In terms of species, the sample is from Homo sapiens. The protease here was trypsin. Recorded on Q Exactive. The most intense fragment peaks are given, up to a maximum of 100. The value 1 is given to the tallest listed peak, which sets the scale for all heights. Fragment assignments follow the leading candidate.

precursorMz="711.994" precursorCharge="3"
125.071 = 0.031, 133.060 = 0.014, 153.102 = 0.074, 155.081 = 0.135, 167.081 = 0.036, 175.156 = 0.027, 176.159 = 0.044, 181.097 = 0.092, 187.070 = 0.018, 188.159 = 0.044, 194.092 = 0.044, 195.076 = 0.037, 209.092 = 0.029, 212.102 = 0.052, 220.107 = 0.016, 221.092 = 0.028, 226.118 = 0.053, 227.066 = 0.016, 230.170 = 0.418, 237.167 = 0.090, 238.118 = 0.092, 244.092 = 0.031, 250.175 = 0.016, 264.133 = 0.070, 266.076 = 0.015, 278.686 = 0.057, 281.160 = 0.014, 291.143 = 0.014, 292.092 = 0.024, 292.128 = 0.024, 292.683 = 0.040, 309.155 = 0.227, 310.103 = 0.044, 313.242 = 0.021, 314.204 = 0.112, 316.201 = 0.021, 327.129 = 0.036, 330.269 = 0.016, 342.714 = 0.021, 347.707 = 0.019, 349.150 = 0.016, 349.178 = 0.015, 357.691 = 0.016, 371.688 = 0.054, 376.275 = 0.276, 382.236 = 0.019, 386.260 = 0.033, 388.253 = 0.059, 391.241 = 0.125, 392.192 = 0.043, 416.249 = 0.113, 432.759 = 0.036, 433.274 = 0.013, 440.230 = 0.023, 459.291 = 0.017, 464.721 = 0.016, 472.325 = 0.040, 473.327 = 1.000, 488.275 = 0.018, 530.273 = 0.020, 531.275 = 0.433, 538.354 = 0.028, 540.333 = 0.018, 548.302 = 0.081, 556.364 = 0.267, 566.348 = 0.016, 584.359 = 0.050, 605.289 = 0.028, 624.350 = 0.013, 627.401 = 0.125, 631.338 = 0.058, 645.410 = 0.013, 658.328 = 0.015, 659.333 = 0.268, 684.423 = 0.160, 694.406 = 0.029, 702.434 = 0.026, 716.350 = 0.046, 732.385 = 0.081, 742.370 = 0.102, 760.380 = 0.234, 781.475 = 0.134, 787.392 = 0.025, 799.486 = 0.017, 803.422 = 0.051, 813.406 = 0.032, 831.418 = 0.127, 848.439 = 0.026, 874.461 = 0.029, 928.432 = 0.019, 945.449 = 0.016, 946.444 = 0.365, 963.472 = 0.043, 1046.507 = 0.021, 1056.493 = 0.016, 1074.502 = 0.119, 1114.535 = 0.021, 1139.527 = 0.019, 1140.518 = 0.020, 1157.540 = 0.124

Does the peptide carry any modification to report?
Yes. What should be reported: a TMT 6/10/11-plex tag on the N-terminus, phosphorylation on T8, phosphorylation on T12 and a TMT 6/10/11-plex tag on K14.

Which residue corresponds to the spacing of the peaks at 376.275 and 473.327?
The peaks are 97.052 apart, matching proline (P) with residue mass 97.053.

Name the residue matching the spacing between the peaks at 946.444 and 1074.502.
The gap comes to 128.058. The residue that fits is glutamine (Q), residue mass 128.059.

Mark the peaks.
y2 = 473.327 | b2 = 531.275 | tag ion = 230.170 | b6 = 946.444 | y1 = 376.275 | b3 = 659.333 | y3-H3PO4 = 556.364 | b4 = 760.380 | y5-H3PO4 = 684.423 | internal PG = 155.081 | y6-H3PO4 = 781.475 | b5 = 831.418 | y6-H3PO4++ = 391.241 | y4-H3PO4 = 627.401 | b8-H3PO4 = 1157.540 | b7 = 1074.502 | b1 = 416.249 | y4-H3PO4++ = 314.204 | b4-H2O = 742.370 | y2++ = 237.167 | a4 = 732.385 | a1 = 388.253 | a3 = 631.338 | y3-H3PO4++ = 278.686 | internal PGA = 226.118 | a5 = 803.422 | b5-H2O = 813.406 | internal DQ = 244.092 | y6++ = 440.230 | a7 = 1046.507 | y5-H3PO4++ = 342.714 | b6-H2O = 928.432 | internal AD = 187.070 | b7-H2O = 1056.493

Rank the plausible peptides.
(tmt)-WDQTADQT(ph)PGAT(ph)PK(tmt)
How sure: 0.99
Lower-ranked matches: none

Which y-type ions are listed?
y1, y2 and y6.

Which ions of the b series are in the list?
b1, b2, b3, b4, b5, b6 and b7.